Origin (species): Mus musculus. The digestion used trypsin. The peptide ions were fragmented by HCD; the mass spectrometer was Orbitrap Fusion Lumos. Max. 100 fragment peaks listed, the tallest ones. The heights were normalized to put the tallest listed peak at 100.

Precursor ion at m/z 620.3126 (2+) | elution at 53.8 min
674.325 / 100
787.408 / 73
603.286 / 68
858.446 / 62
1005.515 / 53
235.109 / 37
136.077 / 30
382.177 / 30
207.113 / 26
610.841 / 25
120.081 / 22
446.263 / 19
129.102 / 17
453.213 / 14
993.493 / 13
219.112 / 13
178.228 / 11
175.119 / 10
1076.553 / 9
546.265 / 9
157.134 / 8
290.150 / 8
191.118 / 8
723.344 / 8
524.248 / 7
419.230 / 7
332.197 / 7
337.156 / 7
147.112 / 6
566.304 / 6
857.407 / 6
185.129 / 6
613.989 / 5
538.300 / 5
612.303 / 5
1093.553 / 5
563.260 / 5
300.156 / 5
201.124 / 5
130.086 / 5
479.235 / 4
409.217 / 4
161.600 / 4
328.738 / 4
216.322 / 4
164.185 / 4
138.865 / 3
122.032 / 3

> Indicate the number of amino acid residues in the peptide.
Its length is 11 residues.

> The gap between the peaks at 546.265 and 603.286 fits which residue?
The separation is 57.021, consistent with glycine (G) at residue mass 57.021.

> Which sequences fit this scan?
YAFALAGNQER
Confidence in the match: confident
Runners-up: nothing close

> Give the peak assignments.
175.119 = y1, 546.265 = y4, 603.286 = y5, 674.325 = y6, 787.408 = y7, 858.446 = y8, 1005.515 = y9, 1076.553 = y10, 235.109 = b2, 382.177 = b3, 453.213 = b4, 566.304 = b5, 207.113 = a2, 538.300 = a5, 157.134 = int(AL-CO), 185.129 = int(AL), 191.118 = int(AF-CO), 219.112 = int(AF), 290.150 = int(AFA), 332.197 = int(FAL), 120.081 = Imm-F, 136.077 = Imm-Y